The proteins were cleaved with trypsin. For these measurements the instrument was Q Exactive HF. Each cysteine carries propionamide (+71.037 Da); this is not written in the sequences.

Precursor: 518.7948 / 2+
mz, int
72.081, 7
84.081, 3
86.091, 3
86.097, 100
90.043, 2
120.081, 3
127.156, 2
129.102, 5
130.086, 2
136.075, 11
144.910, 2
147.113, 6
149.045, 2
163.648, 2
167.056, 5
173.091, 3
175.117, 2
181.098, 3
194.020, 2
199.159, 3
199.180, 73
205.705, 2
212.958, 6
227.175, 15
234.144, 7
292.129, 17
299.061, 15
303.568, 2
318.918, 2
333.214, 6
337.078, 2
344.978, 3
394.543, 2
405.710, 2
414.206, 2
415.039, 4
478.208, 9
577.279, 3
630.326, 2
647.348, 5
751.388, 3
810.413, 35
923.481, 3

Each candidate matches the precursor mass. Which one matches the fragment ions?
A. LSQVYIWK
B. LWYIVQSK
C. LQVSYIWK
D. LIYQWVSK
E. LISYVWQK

Select D (LIYQWVSK).

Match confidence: very high
Interpreted peaks:
  86.097 imm(L/I)
  199.180 a2
  810.413 y6
  292.129 internal-YQ
  227.175 b2
  136.075 imm(Y)
  478.208 internal-YQW
  234.144 y2
  72.081 imm(V)
  333.214 y3
  147.113 y1
  129.102 y1-H2O
  647.348 y5
  84.081 imm(K-NH3)
  577.279 internal-YQWV
  130.086 y1-NH3
  630.326 y5-NH3
  405.710 y6++